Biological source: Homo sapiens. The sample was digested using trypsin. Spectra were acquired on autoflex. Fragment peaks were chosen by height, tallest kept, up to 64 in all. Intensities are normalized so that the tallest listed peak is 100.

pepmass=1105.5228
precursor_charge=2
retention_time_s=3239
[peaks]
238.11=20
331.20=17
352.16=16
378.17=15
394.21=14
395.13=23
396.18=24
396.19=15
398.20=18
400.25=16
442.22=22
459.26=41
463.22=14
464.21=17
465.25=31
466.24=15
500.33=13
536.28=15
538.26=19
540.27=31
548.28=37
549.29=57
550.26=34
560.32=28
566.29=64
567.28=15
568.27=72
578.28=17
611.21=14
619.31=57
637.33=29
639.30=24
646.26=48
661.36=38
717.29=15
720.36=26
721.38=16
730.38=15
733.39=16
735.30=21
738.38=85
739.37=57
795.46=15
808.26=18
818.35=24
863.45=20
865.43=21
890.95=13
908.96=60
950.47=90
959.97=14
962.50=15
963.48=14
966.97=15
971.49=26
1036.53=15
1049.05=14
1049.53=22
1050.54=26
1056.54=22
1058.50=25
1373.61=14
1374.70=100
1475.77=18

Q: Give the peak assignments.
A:
ion	m/z
y4	459.26
y5	560.32
y6	661.36
y8	863.45
y9	950.47
y10	1049.53
y13	1374.70
y14	1475.77
y14++	738.38
b4	395.13
b8	735.30
y20-H3PO4++	971.49
b5-H3PO4	394.21
b6-H3PO4	465.25
b7-H3PO4	566.29
b7-H2O	646.26
b8-H3PO4	637.33
b8-H2O	717.29
b9-H2O	818.35
prec-H3PO4++	1056.54
y10 iso1	1050.54

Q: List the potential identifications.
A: AVGS[+79.9663]PATATPDLVSMATTQGVR
Estimated confidence: fairly confident, 95%

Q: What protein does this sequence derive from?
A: E1A-binding protein p400 (EP400, Q96L91), residues 2683 to 2704.

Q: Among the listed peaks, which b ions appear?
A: b4 and b8.